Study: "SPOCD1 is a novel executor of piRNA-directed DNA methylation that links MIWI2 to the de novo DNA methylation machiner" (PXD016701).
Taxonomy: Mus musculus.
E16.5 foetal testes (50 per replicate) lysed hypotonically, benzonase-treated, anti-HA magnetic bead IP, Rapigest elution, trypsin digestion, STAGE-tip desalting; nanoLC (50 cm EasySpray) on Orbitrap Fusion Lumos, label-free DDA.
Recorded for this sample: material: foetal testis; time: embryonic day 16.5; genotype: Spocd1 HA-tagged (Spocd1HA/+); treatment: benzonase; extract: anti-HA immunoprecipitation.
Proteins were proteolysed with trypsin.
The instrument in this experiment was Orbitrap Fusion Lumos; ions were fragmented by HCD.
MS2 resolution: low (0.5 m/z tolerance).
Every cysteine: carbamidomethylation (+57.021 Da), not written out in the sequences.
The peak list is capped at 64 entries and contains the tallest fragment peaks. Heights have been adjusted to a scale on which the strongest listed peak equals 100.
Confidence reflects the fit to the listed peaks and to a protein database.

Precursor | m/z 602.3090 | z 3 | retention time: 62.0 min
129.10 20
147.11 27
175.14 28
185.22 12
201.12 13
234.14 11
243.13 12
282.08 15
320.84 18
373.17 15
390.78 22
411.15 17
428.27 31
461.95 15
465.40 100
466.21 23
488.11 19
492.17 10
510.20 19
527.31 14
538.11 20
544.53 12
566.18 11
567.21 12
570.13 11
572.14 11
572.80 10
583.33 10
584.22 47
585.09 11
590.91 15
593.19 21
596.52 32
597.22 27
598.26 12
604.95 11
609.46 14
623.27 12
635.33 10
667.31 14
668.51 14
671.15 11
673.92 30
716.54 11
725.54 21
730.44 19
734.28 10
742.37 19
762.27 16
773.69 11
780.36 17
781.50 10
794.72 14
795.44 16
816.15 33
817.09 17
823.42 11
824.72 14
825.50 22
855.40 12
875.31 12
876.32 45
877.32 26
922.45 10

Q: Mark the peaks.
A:
- 175.14: y1
- 428.27: y3
- 527.31: y4
- 465.40: y7++
- 725.54: y11++
- 876.32: b7
- 583.33: b9++
- 816.15: b13++
- 596.52: prec-H2O+++
- 877.32: b7 isotope

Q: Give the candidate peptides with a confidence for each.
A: AQRIEYDCELVPRR [high]